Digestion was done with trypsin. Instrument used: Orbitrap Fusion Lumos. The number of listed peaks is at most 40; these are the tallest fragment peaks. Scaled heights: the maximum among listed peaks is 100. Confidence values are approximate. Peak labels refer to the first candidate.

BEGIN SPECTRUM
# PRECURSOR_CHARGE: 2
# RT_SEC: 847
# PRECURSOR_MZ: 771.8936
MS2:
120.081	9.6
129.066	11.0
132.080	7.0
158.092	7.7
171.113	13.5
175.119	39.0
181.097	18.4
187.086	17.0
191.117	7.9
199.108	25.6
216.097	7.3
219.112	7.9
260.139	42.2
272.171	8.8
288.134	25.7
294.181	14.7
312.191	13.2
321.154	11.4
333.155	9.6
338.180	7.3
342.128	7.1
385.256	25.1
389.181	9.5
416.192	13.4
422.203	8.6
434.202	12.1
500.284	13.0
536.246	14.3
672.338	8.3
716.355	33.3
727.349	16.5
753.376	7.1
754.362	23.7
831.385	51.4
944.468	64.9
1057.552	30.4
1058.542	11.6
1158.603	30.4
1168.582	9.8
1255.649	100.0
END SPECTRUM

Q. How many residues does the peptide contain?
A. The peptide is 13 residues long.

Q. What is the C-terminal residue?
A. That is arginine (R).

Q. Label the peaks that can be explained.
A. 158.092 y1-NH3, 171.113 internal-PT-CO, 175.119 y1, 181.097 internal-PT-H2O, 199.108 internal-PT, 260.139 a2, 272.171 y2, 288.134 b2, 294.181 internal-PTI-H2O, 312.191 internal-PTI, 385.256 y3, 416.192 y7^2, 500.284 y4, 716.355 y6, 831.385 y7, 944.468 y8, 1057.552 y9, 1158.603 y10, 1255.649 y11

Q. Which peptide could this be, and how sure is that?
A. TWPTIIDTDDLPR
Probability correct: 0.99
Other contenders: -